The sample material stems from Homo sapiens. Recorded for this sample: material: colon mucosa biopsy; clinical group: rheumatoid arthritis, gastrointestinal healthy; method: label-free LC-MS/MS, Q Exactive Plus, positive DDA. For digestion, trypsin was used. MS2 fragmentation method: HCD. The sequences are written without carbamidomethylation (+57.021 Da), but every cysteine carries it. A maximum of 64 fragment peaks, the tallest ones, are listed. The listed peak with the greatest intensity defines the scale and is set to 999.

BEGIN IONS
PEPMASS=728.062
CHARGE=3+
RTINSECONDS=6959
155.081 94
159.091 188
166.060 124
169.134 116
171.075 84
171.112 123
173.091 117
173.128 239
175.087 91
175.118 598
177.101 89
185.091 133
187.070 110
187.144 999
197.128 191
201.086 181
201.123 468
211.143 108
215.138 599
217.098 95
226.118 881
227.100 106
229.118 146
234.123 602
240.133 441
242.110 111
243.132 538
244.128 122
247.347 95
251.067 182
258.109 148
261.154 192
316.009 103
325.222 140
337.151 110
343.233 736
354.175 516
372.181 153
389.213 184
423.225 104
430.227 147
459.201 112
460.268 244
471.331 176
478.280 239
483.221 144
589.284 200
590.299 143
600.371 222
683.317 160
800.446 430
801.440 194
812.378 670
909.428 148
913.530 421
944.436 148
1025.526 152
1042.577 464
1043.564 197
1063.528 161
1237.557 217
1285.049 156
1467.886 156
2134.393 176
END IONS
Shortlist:
  TLPQQESLEIELAEEKPVK via the M+1 peak, probability 0.90
Mods: none
Monoisotopic mass: 2180.1576 Da
Share of listed intensity explained: 32%
Protein match: F-actin-uncapping protein LRRC16A (CARMIL1, Q5VZK9)
Residues: 874-892
Taxon: Homo sapiens
Measured neutral mass: 2181.164 Da (M+1 peak)
Order not fixed by the main ion series: T1-L2, P3-I10, A13-E14, P17-K19
Identified fragments: a2 = 187.14, y3 = 343.23, b2 = 215.14, internal PQQ = 354.18, y9 = 1042.58, y7 = 800.45, y8 = 913.53, y5 = 600.37, b2-18 = 197.13, y4 = 471.33, internal PQQE = 483.22, y3-18 = 325.22, b4-17 = 423.23